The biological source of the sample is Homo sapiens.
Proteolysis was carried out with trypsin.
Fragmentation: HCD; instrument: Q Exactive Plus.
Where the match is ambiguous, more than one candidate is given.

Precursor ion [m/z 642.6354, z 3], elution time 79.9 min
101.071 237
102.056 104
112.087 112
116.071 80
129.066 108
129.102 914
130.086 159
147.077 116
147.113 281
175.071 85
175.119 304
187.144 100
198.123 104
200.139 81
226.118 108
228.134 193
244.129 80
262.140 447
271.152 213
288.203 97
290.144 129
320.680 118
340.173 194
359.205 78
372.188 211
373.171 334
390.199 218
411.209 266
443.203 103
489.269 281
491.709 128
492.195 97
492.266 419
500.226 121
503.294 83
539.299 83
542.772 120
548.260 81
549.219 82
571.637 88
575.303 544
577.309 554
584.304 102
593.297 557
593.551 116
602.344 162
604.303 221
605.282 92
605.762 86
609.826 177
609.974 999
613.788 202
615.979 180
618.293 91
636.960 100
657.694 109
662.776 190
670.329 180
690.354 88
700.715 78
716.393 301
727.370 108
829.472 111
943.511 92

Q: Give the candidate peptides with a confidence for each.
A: RNS(ph)AKGC(cam)ENLNIVQDK
Assignment confidence: 0.99
Next best: nothing close

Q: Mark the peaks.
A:
Imm-Q 101.071
Imm-E 102.056
Imm-R-NH3 112.087
y1-H2O+ 129.102
y1-NH3+ 130.086
y1+ 147.113
AK internal 200.139
NL internal 228.134
y2-H2O+ 244.129
y2+ 262.140
b2+ 271.152
b3-H3PO4+ 340.173
y3-H2O+ 372.188
y3-NH3+ 373.171
y3+ 390.199
b4-H3PO4+ 411.209
b8-H3PO4++ 443.203
y4+ 489.269
b8++ 492.195
b9-H3PO4++ 500.226
b5-H3PO4+ 539.299
b9++ 549.219
y5+ 602.344
b10++ 605.762
prec-H3PO4+++ 609.974
b11-H3PO4++ 613.788
prec-NH3+++ 636.960
b11++ 662.776
b12-H3PO4++ 670.329
y6+ 716.393
y7+ 829.472
y8+ 943.511

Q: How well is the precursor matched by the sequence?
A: m/z calculated: 642.6348. Resulting error: +0.9 ppm.

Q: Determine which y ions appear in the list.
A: y1, y2, y3, y4, y5, y6, y7 and y8.